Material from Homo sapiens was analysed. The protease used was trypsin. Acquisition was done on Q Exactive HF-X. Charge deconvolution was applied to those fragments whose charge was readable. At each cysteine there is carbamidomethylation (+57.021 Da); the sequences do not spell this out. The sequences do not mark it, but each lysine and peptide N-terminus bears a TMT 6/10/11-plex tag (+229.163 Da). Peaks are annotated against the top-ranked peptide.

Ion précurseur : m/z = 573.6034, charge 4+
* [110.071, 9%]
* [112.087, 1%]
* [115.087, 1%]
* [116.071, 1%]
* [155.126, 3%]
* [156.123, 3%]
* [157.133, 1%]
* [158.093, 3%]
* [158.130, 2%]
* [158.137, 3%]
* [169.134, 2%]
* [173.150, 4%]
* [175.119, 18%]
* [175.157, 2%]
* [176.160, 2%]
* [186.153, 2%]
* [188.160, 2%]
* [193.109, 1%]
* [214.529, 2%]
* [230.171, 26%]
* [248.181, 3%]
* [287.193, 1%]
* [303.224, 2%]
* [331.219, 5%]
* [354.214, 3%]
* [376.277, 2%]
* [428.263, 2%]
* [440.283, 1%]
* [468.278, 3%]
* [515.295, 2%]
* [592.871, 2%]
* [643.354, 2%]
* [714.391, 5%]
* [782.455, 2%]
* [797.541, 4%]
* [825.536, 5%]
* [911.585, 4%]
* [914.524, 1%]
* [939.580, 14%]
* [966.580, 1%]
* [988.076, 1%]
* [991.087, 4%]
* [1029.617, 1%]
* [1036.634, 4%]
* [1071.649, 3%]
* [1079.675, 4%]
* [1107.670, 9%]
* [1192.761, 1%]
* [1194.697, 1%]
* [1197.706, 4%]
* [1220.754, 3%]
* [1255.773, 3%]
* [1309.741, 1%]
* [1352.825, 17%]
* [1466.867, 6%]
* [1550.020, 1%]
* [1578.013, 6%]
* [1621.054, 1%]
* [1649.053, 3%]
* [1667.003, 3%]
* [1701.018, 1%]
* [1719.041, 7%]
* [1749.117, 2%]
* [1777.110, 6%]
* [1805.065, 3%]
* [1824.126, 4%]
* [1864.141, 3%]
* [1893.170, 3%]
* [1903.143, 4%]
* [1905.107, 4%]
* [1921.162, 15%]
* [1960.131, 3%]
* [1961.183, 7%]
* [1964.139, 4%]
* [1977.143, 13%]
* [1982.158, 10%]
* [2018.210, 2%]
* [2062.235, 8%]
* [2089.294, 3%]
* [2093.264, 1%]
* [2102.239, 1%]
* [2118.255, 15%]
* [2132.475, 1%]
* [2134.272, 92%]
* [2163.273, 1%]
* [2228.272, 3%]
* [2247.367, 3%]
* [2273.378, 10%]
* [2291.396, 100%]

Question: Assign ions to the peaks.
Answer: {"175.119": "y1", "428.263": "y4", "515.295": "y5", "643.354": "y6", "714.391": "y7", "1071.649": "y8", "592.871": "y9²⁺", "1255.773": "y10", "1352.825": "y11", "1466.867": "y12", "1824.126": "y13", "1961.183": "y14", "331.219": "b1", "468.278": "b2", "825.536": "b3", "939.580": "b4", "1036.634": "b5", "1107.670": "b6", "1220.754": "b7", "1578.013": "b8", "1649.053": "b9", "1777.110": "b10", "1864.141": "b11", "1921.162": "b12", "2018.210": "b13", "158.093": "y1-NH3", "354.214": "y3-NH3", "1903.143": "b12-H2O", "303.224": "a1", "440.283": "a2", "797.541": "a3", "911.585": "a4", "1079.675": "a6", "1192.761": "a7", "1550.020": "a8", "1621.054": "a9", "1749.117": "a10", "1893.170": "a12", "2291.396": "p", "110.071": "H immonium", "112.087": "R-NH3 immonium", "230.171": "whole tag"}

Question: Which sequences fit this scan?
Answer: THKNPALKAQSGPVR [confident]

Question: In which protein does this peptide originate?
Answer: Adenylyl cyclase-associated protein 1 (CAP1, Q01518), residues 280 to 294.

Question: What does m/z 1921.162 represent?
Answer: Ion: b12. m/z: 1921.162. Corresponds to the first 12 residues (THKNPALKAQSG), charge 1+.

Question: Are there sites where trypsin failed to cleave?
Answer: Total missed: 2 (after K3 and K8).

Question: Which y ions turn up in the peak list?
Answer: y1, y4, y5, y6, y7, y8, y9, y10, y11, y12, y13 and y14.